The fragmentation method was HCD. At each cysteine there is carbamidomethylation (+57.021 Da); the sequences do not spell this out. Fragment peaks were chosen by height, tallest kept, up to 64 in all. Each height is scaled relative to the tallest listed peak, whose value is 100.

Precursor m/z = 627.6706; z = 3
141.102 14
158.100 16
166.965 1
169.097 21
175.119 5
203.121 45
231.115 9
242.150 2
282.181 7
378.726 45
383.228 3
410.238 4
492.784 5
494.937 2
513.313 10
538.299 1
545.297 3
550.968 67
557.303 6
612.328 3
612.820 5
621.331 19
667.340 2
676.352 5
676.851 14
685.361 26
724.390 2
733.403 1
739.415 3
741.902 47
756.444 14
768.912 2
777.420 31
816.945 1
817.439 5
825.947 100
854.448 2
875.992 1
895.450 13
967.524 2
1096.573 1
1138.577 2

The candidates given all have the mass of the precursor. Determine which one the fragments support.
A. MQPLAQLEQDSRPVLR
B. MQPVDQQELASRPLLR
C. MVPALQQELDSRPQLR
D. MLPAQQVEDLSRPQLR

Result: C, MVPALQQELDSRPQLR.

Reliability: 99%
Explained peaks:
ion	m/z
int. PA-CO	141.102
int. PA	169.097
y1	175.119
a2	203.121
b2	231.115
int. LQ	242.150
int. PAL	282.181
y6^2	378.726
int. PALQ	410.238
y8^2	492.784
y4	513.313
int. PALQQ	538.299
y14^3	550.968
y9^2	557.303
y10-H2O^2	612.328
y10-NH3^2	612.820
y10^2	621.331
int. PALQQE	667.340
y11-H2O^2	676.352
y11-NH3^2	676.851
y11^2	685.361
y6-NH3	739.415
y12^2	741.902
y6	756.444
y13-NH3^2	768.912
y13^2	777.420
y14-H2O^2	816.945
y14-NH3^2	817.439
y14^2	825.947
y7-NH3	854.448
y8-NH3	967.524
y9-NH3	1096.573